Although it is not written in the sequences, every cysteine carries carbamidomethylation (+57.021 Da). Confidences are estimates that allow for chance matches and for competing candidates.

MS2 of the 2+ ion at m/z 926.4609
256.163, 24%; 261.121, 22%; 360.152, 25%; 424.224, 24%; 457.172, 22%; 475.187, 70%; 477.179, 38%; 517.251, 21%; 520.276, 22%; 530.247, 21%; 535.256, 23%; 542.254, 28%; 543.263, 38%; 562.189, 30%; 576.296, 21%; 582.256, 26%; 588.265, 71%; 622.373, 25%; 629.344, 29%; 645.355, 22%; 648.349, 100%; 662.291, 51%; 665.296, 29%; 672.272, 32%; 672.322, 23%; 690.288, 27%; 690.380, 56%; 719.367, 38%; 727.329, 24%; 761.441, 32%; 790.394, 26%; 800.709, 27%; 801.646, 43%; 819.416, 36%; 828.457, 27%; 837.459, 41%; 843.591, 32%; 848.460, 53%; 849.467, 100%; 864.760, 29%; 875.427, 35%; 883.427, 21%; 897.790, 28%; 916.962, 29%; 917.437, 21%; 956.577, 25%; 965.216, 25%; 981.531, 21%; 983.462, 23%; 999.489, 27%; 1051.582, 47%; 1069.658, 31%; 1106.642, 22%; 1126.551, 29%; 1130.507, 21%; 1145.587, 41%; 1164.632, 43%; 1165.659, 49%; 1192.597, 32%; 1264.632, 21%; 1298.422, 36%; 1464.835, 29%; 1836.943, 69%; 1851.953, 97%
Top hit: (pyro)-QSFELTSDLSILQMTR (90%)
Mods: cyclisation to pyroglutamate on the N-terminus
Elemental formula: C80H130N20O28S
Calculated mass: 1850.9084 Da
Error: -0.6 ppm
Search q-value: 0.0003
Source protein: Sarcolemmal membrane-associated protein (Slmap, Q3URD3)
Protein positions: 717-732
Species: Mus musculus
Neutral mass: 1850.907 Da
Order not shown by the fragments: Q1-E4, T6-L9, Q13-R16
Marked peaks: y_5 (648.349), b_5 (588.265), b_4 (475.187), y_7 (848.460), y_10-H2O (1145.587), y_6 (761.441), y_4 (535.256), b_4-H2O (457.172), y_11 (1264.632), y_4-H2O (517.251)

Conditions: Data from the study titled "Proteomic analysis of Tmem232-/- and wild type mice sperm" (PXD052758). Organism: Mus musculus. Cleavage enzyme: trypsin. The instrument was timsTOF Pro. The peak lists were processed by MaxQuant, which moves fragments of known charge to their 1+ m/z.